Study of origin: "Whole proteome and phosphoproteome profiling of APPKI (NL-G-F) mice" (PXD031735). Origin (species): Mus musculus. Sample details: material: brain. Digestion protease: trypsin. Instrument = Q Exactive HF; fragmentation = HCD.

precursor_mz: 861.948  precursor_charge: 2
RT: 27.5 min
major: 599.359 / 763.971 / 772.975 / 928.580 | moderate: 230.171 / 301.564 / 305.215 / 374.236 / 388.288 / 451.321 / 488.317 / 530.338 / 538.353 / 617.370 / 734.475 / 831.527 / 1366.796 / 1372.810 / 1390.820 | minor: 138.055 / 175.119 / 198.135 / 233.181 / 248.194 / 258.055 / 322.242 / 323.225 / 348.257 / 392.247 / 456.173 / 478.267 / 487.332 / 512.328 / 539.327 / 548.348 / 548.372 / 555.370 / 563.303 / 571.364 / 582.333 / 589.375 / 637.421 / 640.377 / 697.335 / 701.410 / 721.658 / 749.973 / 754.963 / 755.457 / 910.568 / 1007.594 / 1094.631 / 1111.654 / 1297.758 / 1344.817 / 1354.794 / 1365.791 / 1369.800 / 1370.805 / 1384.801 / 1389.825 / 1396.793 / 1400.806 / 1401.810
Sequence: (+304.21)-S(+79.97)RS(+79.97)PPPVSK(+304.21)
Certainty: almost certain, 99%
Modified residues: a TMTpro tag on the N-terminus, phosphorylation on S1, phosphorylation on S3 and a TMTpro tag on K9
Formula: C57[13C]14H123N15[15N]4O25P2
Calculated monoisotopic mass: 1721.8764 Da
Explained intensity: 25%
Bonds covered: 6 of 8
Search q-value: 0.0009
Explained peaks: 305.215 = cleaved tag, 451.321 = y1, 478.267 = internal PPPVS, 530.338 = b2-H3PO4, 538.353 = y2, 637.421 = y3, 697.335 = b3-H3PO4, 734.475 = y4, 831.527 = y5, 910.568 = y6-H2O, 928.580 = y6